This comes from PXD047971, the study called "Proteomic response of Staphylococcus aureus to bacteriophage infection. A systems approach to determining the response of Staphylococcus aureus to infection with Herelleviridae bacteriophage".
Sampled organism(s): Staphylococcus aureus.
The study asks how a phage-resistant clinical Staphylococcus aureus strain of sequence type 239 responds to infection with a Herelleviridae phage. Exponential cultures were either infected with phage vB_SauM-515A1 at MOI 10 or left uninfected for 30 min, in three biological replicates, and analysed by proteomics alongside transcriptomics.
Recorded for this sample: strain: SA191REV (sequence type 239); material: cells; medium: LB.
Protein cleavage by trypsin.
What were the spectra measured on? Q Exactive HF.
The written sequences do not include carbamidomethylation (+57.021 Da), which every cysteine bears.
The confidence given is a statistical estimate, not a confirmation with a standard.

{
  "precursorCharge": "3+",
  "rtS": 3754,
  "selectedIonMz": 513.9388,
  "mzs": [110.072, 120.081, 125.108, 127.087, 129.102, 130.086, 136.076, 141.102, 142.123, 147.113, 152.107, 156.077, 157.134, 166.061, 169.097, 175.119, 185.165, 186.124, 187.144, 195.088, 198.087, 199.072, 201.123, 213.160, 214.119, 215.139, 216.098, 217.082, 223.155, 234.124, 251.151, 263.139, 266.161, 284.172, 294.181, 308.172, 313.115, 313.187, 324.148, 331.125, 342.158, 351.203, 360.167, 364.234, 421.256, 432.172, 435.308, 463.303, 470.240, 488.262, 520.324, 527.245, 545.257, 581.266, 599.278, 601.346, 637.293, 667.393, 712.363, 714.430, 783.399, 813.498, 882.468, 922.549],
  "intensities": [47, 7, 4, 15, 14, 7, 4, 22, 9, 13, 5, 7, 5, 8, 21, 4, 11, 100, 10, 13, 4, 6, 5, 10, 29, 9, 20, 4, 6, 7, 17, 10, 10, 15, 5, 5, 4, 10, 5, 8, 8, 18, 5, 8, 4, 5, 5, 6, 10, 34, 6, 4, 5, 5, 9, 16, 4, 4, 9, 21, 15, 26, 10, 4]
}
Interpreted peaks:
147.113,y1 +K
284.172,y2 +H
470.240,y4 +GE
599.278,y5 +E
712.363,y6 +L
783.399,y7 +A
882.468,y8 +V
215.139,b2 +LT
545.257,b5 +NTD
129.102,y1-H2O
130.086,y1-NH3
266.161,y2-H2O
581.266,y5-H2O
527.245,b5-H2O
187.144,a2
313.115,internal NTD-H2O
331.125,internal NTD
432.172,internal TNTD
110.072,H immonium
Candidate peptides:
1. LTNTDIVALEGEHK - very high
Modified residues: none; Mass error: +0.3 ppm; Order not fixed by the main ion series: L1-T2, N3-D5, G11-E12
Likely interfering peptide: NVVLIHGFK [z=2] - b2 214.119, y2 294.181, b3 313.187, y3 351.203, y4 488.262, y5 601.346, y6 714.430, y7 813.498